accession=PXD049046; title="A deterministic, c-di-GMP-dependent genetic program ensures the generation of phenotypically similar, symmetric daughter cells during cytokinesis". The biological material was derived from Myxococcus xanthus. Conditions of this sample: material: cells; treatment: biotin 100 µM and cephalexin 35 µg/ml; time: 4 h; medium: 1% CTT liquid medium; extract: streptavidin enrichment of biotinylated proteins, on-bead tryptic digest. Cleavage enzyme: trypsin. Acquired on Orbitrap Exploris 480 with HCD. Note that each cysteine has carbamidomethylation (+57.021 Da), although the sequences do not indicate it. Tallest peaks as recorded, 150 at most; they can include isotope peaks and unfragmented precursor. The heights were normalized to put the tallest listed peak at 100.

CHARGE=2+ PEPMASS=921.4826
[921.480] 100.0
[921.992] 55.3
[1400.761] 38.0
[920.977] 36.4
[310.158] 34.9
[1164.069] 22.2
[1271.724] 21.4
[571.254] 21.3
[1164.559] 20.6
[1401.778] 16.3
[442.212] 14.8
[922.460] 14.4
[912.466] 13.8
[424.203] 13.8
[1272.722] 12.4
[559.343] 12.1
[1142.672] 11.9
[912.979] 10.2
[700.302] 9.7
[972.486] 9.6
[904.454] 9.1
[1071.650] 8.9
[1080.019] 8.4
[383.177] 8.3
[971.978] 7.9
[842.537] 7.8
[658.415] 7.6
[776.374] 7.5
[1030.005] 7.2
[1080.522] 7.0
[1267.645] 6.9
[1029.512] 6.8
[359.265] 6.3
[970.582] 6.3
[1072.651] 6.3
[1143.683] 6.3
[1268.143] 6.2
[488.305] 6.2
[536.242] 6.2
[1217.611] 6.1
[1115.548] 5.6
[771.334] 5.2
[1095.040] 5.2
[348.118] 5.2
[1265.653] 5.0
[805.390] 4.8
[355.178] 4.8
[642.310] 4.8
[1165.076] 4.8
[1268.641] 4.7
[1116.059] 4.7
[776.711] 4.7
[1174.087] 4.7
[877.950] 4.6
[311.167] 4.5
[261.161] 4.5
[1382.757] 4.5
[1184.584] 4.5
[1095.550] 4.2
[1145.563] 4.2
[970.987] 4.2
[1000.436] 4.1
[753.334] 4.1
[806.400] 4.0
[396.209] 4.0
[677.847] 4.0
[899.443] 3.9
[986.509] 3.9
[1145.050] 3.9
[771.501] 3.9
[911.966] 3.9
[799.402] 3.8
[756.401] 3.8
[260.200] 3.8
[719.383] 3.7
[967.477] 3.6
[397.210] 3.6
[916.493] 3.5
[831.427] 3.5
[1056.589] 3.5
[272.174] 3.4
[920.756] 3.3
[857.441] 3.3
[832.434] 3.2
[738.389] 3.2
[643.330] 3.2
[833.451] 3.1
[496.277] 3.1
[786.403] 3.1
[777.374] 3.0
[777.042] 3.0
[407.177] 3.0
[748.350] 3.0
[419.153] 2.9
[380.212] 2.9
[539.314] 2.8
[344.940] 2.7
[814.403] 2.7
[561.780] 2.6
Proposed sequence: SK(bio)EEATQALVAEVLK
Certainty: 90%
Theoretical neutral mass: 1840.9604 Da | Mass error: -5.3 ppm | Cleavages seen: 12 of 14 | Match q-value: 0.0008 | Species: Myxococcus xanthus | Precursor neutral mass: 1840.951 Da
Assignments: y2 at 260.200, y3 at 359.265, b2-H2O at 424.203, b2 at 442.212, y4 at 488.305, b8 2+ at 536.242, y5 at 559.343, b3 at 571.254, b10 2+ at 642.310, y6 at 658.415, b11 2+ at 677.847, b4 at 700.302, b5-H2O at 753.334, b5 at 771.334, y7 at 771.501, y8 at 842.537, precursor-H2O 2+ at 912.466, y9 at 970.582, b7 at 1000.436, y10 at 1071.650, y10 isotope at 1072.651, y11 at 1142.672, y11 isotope at 1143.683, b9 at 1184.584, y12 at 1271.724, y12 isotope at 1272.722, y13-H2O at 1382.757, y13 at 1400.761